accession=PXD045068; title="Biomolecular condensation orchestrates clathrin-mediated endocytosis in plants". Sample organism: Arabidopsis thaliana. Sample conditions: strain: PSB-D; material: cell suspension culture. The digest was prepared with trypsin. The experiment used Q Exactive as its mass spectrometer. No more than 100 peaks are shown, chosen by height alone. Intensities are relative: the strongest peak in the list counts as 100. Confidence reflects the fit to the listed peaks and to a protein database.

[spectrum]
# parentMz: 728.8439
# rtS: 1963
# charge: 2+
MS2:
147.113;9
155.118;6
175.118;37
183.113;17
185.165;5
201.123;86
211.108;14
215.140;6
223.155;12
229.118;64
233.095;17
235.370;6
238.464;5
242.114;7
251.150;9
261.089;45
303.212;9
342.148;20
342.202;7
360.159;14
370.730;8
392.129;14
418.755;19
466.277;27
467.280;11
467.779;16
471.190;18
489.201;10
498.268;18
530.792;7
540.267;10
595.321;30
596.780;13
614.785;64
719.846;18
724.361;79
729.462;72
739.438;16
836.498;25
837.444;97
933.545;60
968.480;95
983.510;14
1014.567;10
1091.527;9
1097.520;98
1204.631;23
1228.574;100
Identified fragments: 175.118: y1+ | 201.123: a2+ | 211.108: b2-H2O+ | 229.118: b2+ | 233.095: internal ME-CO | 261.089: internal ME | 303.212: y2+ | 342.148: b3-H2O+ | 360.159: b3+ | 392.129: internal MEM | 466.277: y3+ | 467.280: y3+ 13C | 471.190: b4-H2O+ | 489.201: b4+ | 540.267: y8-H2O++ | 595.321: y4+ | 614.785: y9++ | 719.846: parent-H2O++ | 724.361: y5+ | 837.444: y6+ | 968.480: y7+ | 1097.520: y8+ | 1228.574: y9+
Peptide: EVMEMLEEYKR 0.99
Mods: none; Calculated mass: 1455.6738 Da; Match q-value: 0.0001